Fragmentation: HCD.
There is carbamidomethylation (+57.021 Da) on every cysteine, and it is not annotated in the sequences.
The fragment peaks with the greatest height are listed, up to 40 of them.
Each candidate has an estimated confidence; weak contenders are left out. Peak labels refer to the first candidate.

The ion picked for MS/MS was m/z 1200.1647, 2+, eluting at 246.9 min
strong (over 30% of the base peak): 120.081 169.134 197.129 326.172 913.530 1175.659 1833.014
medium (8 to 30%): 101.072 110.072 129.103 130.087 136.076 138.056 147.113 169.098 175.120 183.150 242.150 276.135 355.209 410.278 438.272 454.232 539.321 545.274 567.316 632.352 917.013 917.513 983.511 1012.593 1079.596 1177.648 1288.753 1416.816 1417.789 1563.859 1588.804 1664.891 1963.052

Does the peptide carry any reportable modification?
No, there is none to report.

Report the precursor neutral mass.
By the relation M = (m/z − 1.00728) × 2, M is 2398.315 Da.

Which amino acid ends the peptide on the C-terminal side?
R, arginine.

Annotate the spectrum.
m/z 175.120: y1
m/z 632.352: y5
m/z 913.530: y8
m/z 1012.593: y9
m/z 1175.659: y10
m/z 1288.753: y11
m/z 1416.816: y12
m/z 1563.859: y13
m/z 1664.891: y14
m/z 1833.014: y16
m/z 917.013: y16++
m/z 1079.596: y19++
m/z 242.150: b3
m/z 438.272: b5
m/z 567.316: b6
m/z 983.511: b10
m/z 101.072: a2
m/z 410.278: a5
m/z 539.321: a6
m/z 169.098: internal-PA
m/z 169.134: internal-PV-CO
m/z 197.129: internal-PV
m/z 276.135: internal-FQ
m/z 326.172: internal-PVE
m/z 545.274: internal-PATFQ
m/z 120.081: F immonium
m/z 136.076: Y immonium
m/z 917.513: y16++ 13C

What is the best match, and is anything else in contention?
AGLPVEPATFQLYVPALSALWR (99%)

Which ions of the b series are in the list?
b3, b5, b6 and b10.